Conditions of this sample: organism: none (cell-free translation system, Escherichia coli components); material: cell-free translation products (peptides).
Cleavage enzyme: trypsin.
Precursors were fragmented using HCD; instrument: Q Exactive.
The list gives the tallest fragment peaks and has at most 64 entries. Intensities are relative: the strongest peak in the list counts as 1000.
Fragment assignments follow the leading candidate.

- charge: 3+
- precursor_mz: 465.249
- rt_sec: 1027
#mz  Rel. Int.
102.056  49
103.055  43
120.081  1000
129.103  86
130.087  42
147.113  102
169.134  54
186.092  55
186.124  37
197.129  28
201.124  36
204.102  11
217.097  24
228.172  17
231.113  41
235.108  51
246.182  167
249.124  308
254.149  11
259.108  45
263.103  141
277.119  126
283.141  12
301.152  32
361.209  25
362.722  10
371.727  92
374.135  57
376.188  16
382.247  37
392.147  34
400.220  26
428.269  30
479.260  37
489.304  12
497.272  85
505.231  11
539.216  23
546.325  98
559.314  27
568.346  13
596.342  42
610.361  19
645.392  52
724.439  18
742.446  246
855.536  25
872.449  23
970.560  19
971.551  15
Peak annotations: no assignments
Best candidate: no peptide assigned